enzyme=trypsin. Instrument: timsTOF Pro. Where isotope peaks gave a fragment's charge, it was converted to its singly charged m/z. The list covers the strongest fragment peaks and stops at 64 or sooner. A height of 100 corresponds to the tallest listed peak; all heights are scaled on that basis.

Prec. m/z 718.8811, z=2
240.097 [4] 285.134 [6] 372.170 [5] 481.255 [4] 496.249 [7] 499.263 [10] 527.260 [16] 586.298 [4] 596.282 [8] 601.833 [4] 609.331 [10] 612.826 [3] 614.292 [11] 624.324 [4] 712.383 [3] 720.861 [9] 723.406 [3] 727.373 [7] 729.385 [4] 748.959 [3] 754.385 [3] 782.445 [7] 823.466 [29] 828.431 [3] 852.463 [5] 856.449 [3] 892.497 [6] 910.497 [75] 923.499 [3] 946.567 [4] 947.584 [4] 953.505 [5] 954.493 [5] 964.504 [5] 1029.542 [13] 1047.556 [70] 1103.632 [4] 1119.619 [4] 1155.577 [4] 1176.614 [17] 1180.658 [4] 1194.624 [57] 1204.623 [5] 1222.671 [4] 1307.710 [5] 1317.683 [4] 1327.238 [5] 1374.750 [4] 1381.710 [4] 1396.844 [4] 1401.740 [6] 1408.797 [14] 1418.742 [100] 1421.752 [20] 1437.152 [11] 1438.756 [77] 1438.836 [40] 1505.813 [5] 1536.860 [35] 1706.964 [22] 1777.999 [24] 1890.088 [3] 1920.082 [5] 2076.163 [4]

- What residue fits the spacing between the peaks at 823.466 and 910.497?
  Gap 87.031: serine (S), residue mass 87.032.

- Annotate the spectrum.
  496.25 (y4), 609.33 (y5), 823.47 (y7), 910.50 (y8), 1047.56 (y9), 1194.62 (y10), 1307.71 (y11), 527.26 (b4), 614.29 (b5), 727.37 (b6), 828.43 (b7), 1029.54 (y9-H2O), 1176.61 (y10-H2O), 596.28 (b5-H2O), 923.50 (b8-H2O), 499.26 (a4), 586.30 (a5)

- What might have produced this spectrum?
  EIFHSLTISFSR
Conf.: 99%
Other contenders: -

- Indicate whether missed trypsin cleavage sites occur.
  None present.